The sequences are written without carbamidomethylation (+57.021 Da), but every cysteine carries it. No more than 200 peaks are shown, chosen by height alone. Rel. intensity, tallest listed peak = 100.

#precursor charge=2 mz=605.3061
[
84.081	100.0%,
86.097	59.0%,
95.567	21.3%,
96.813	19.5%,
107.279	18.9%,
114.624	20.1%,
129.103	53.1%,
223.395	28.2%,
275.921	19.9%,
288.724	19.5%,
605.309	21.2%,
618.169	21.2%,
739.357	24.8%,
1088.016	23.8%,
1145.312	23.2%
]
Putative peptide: KGDGLFASVCR, 60%; alternatively anything else, 40%
Neutral mass: 1208.598 Da
Peaks accounted for:
| m/z | ion |
|---|---|
| 739.36 | y(6)+ |
| 605.31 | precursor++ |
| 84.08 | imm. K-NH3 |
| 86.10 | imm. L/I |

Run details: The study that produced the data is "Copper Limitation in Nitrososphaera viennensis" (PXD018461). The origin of the sample is Nitrososphaera viennensis EN76. Conditions of this sample: strain: EN76; material: cells; treatment: copper limitation (TETA chelator); time: 13 days; extract: TRIzol protein extract. Protein cleavage by trypsin. Recorded on Q Exactive Plus. Processing: isotope clusters collapsed and converted to charge 1; other peaks left as measured.